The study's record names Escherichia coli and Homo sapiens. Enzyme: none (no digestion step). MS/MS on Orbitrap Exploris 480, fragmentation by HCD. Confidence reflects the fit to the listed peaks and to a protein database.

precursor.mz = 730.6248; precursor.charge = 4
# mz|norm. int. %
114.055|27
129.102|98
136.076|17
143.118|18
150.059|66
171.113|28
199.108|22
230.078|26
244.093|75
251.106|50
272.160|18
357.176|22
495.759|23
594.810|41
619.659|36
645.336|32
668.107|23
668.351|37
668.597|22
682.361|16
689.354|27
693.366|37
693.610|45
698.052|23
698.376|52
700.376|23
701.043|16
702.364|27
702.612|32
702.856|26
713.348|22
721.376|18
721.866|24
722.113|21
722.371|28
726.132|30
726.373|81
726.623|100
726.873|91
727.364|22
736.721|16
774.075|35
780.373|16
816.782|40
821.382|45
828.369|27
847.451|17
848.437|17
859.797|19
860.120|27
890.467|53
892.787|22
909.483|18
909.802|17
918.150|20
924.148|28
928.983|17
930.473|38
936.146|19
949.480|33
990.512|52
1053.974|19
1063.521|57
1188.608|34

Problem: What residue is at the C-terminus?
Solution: Methionine (M).

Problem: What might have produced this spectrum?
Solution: (+42.01)-ADNEKLDNQRLKNFKNKGRDLETM
ID confidence: 99%

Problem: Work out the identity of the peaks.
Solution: b1 114.055 | y1 150.059 | internal-DN 230.078 | internal-NE 244.093 | y2 251.106 | b6^2 357.176 | b15^3 619.659 | b17^3 700.376 | y23^4 702.364 | y23^4 M+1 702.612 | b6 713.348 | precursor-H2O^4 726.132 | precursor-NH3^4 726.373 | precursor-NH3^4 M+1 726.623 | y12^2 726.873 | y19^3 774.075 | y20^3 816.782 | y7 821.382 | b7 828.369 | y14^2 847.451 | y21^3 859.797 | b22^3 890.467 | b23^3 924.148 | b15^2 928.983 | y23^3 936.146 | y8 949.480 | y9 1063.521